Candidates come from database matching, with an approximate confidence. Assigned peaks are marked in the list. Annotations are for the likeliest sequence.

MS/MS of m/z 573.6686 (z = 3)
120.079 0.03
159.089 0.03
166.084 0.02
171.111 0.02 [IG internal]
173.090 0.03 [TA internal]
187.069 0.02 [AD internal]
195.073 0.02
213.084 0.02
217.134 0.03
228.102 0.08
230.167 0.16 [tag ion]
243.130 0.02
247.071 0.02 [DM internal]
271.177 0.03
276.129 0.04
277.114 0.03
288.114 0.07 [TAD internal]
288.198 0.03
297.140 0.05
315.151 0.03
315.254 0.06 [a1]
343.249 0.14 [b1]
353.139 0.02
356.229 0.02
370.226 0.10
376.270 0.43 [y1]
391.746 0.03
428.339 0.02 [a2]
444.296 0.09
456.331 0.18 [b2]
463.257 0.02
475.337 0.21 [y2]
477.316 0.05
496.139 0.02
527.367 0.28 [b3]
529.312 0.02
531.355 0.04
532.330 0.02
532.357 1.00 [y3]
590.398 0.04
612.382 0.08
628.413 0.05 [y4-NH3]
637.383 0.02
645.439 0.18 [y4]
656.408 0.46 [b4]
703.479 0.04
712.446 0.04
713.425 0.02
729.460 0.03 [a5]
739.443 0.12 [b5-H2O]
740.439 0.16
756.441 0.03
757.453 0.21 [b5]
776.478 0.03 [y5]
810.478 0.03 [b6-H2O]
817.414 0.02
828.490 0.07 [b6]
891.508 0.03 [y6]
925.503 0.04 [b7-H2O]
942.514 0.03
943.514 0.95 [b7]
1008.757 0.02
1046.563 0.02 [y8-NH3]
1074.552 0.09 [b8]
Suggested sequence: (tmt)-LLAETADMIGVK(tmt) (very high)
PTMs: a TMT 6/10/11-plex tag on the N-terminus and a TMT 6/10/11-plex tag on K12; Theoretical neutral mass: 1718.0054 Da; Intensity explained: 78%; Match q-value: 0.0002; Protein's organism: Mus musculus; Observed mass: 1717.984 Da

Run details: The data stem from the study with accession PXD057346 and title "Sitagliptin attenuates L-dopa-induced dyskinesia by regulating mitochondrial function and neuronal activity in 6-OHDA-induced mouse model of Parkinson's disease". Origin (species): Mus musculus. Conditions of this sample: run type: fraction series; material: striatum; mixed conditions: vehicle + L-dopa and sitagliptin + L-dopa; fraction: fraction 09. The peptides result from digestion with trypsin. Instrument: Orbitrap Exploris 240, HCD.